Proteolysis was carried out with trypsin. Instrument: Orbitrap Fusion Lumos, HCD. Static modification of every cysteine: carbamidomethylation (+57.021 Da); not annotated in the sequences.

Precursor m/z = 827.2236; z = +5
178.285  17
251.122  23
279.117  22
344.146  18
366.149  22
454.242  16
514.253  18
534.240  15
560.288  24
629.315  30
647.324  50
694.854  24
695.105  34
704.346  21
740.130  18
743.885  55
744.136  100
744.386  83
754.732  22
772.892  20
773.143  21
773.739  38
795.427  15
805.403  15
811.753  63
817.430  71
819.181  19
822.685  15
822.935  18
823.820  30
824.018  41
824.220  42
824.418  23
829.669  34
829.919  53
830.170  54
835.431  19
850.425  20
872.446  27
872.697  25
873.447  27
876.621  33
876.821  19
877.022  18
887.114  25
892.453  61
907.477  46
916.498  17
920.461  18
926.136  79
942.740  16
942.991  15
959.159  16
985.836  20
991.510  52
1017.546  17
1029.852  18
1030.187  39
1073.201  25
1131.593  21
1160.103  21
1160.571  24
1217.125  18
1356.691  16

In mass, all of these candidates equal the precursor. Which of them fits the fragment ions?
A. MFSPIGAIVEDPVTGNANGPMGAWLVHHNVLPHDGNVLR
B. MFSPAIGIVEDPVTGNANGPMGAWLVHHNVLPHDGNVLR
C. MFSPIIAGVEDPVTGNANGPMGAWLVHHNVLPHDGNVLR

Candidate B.

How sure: firm, 99%
Fragment assignments:
251.122 a2
279.117 b2
344.146 int(VED)
366.149 b3
454.242 y8^2+
534.240 b5
629.315 b6-H2O
647.324 b6
704.346 b7
754.732 y20^3+
773.739 y21^3+
795.427 y14-NH3^2+
811.753 y22^3+
817.430 b8
823.820 parent-NH3^5+
824.018 parent-NH3^5+ 13C
824.220 parent-NH3^5+ 13C2
824.418 parent-NH3^5+ 13C3
835.431 y23^3+
873.447 y24^3+
892.453 y25^3+
907.477 y8
916.498 b9
926.136 y26^3+
959.159 y27^3+
991.510 y28^3+
1017.546 y18^2+
1029.852 y29^3+
1030.187 y29^3+ 13C
1131.593 y20^2+
1160.103 y21^2+
1160.571 b11
1217.125 y22^2+
1356.691 b13